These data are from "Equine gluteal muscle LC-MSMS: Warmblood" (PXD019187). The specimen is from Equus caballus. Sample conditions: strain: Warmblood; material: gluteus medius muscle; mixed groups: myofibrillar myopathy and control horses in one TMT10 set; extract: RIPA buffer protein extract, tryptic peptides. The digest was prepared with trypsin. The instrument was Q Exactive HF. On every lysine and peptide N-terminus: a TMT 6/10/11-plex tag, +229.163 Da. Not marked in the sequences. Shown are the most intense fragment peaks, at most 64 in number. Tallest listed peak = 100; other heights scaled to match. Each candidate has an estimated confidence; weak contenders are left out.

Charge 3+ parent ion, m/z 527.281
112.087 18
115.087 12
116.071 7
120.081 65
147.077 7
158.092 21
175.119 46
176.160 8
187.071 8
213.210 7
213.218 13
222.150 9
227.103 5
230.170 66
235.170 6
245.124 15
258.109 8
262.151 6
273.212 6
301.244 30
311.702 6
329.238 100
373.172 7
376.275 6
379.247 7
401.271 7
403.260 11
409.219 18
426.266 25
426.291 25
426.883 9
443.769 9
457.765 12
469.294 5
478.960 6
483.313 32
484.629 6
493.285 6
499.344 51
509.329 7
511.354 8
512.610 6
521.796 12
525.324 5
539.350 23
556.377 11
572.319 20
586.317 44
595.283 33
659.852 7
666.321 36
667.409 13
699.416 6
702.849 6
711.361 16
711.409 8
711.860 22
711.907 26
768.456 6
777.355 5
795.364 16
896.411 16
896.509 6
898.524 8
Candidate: GRLQTEAGEFSR (0.99)
Calculated mass: 1578.8317 Da; Bond coverage: 10 of 11; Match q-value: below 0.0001; Residues the ladder does not order: G1-R2
Assigned peaks:
ion	m/z
y1+	175.119
y2+	262.151
y3+	409.219
y5+	595.283
y6+	666.321
y7+	795.364
y8+	896.411
b2++	222.150
b3+	556.377
b6++	457.765
b7++	493.285
b8++	521.796
b9++	586.317
b10++	659.852
y1-NH3+	158.092
y2-NH3+	245.124
y7-H2O+	777.355
b2-NH3+	426.266
b3-NH3+	539.350
b4-NH3+	667.409
b5-NH3+	768.456
b6-H2O+	896.509
GE internal	187.071
EAG internal	258.109
immonium R-NH3	112.087
immonium F	120.081
tag ion	230.170